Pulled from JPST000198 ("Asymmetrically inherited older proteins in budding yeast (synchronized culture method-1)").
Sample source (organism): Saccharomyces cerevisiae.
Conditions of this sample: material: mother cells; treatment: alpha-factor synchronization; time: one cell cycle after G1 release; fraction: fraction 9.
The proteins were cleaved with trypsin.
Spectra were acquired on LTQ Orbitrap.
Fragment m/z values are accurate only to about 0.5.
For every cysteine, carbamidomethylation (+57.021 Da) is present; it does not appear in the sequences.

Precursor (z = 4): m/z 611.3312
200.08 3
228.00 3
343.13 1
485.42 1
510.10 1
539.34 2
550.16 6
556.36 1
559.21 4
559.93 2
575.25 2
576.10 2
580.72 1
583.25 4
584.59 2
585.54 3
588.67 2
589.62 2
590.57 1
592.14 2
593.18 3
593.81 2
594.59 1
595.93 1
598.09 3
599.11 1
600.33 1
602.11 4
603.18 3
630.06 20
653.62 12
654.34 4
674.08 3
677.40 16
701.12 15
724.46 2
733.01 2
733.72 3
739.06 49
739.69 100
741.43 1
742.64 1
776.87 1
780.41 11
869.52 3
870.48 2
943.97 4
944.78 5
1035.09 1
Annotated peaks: 602.11 -> y(6), 869.52 -> y(9), 559.21 -> y(16)+++, 943.97 -> y(18)++, 630.06 -> y(18)+++, 653.62 -> y(19)+++, 677.40 -> y(20)+++, 701.12 -> y(21)+++, 739.06 -> y(22)+++, 228.00 -> b(2), 780.41 -> y(15)-NH3++, 200.08 -> a(2), 870.48 -> y(9) M+1
Proposed peptide: NIDAAAPDVKPHDTKPIGEAAAIK (99%)
PTMs: none; Calculated monoisotopic mass: 2441.2914 Da; Precursor mass error: +1.7 ppm; Intensity explained: 46%; Bonds covered: 8 of 23; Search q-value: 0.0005; Measured neutral mass: 2441.296 Da